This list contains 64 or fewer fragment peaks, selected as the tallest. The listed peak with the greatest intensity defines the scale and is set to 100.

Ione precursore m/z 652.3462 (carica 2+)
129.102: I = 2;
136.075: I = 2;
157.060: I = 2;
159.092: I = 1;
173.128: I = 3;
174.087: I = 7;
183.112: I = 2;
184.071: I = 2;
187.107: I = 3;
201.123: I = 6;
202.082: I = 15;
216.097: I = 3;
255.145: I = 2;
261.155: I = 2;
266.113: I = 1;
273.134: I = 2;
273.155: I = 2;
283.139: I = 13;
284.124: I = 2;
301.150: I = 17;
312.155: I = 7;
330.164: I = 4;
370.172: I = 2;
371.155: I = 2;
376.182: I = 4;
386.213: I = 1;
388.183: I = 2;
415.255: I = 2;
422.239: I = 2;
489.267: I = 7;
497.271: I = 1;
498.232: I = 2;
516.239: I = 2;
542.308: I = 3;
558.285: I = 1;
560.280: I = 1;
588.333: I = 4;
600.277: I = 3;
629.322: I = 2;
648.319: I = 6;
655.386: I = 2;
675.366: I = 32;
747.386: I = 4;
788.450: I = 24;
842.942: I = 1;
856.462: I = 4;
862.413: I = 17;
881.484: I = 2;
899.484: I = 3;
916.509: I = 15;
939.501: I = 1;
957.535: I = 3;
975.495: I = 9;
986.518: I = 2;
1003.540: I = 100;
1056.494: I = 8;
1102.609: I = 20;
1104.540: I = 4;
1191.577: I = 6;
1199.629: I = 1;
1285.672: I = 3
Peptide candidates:
  NSVSQISVLS[Formyl]GGK (0.90)
Mods: formylation on S10
Formula: C54H94N16O21
Theoretical neutral mass: 1302.6779 Da
Protein match: Actin-related protein 2/3 complex subunit 1B (Arpc1b, Q9WV32)
Neutral mass: 1302.678 Da
Order taken from the database: N1-S2, G11-K13
Fragment ions: [(261.155, "y_3"), (376.182, "y_4"), (489.267, "y_5"), (588.333, "y_6"), (675.366, "y_7"), (788.450, "y_8"), (916.509, "y_9"), (1003.540, "y_10"), (1102.609, "y_11"), (202.082, "b_2"), (301.150, "b_3"), (388.183, "b_4"), (516.239, "b_5"), (629.322, "b_6"), (129.102, "y_1-H2O"), (187.107, "y_2-NH3"), (386.213, "y_8-NH3²⁺"), (899.484, "y_9-NH3"), (986.518, "y_10-NH3"), (184.071, "b_2-H2O"), (283.139, "b_3-H2O"), (284.124, "b_3-NH3"), (370.172, "b_4-H2O"), (371.155, "b_4-NH3"), (498.232, "b_5-H2O"), (174.087, "a_2"), (273.155, "a_3"), (173.128, "internal-IS-CO"), (183.112, "internal-IS-H2O"), (201.123, "internal-IS"), (216.097, "internal-SQ")]

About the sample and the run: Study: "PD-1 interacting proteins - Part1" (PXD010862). Organism: Mus musculus. Experimental condition: material: CD4+ effector T cells; extract: Strep-Tactin affinity purification of PD-1 complexes. The sample was digested using trypsin. The mass spectrometer was Orbitrap Fusion Lumos. Note that fragments of known charge are reported as if singly charged.